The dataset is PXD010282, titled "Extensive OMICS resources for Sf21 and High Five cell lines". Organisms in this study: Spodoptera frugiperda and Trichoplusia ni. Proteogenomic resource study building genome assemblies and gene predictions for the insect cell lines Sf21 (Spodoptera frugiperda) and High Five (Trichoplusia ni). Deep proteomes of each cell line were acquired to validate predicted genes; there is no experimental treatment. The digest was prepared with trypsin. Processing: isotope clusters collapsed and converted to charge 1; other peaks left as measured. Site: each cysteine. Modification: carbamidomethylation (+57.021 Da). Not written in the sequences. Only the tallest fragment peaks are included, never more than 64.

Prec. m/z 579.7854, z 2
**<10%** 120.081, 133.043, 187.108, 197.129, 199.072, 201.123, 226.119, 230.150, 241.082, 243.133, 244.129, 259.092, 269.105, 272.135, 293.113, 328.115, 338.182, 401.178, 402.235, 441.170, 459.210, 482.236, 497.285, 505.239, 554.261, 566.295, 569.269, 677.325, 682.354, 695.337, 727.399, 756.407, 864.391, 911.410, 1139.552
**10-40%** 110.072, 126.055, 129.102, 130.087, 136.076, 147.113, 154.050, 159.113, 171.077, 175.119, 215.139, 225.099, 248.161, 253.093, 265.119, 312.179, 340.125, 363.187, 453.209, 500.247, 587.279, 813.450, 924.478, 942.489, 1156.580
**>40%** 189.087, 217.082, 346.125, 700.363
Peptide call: SEEILSHDTK
Est. probability: 99%
Modified residues: none
Chemical formula: C48H79N13O20
Mass error: -0.2 ppm
Intensity explained: 69%
Cleavages seen: 8 of 9
Precursor neutral mass: 1157.556 Da
Residues the ladder does not order: S1-E2
Matched peaks:
- Imm-H, 110.072
- y1-H2O, 129.102
- y1-NH3, 130.087
- y1, 147.113
- a2, 189.087
- b2-H2O, 199.072
- internal LS, 201.123
- internal EI-CO, 215.139
- b2, 217.082
- internal SH, 225.099
- y2-H2O, 230.150
- internal EE-H2O, 241.082
- internal EI, 243.133
- y2, 248.161
- internal HD, 253.093
- internal EE, 259.092
- b3-H2O, 328.115
- internal LSH, 338.182
- internal SHD, 340.125
- b3, 346.125
- y3, 363.187
- internal SHDT, 441.170
- internal LSHD, 453.209
- b4, 459.210
- y4-H2O, 482.236
- y4, 500.247
- y5-H2O, 569.269
- y5, 587.279
- y6-H2O, 682.354
- y6, 700.363
- y7, 813.450
- b8, 911.410
- y8-H2O, 924.478
- y8, 942.489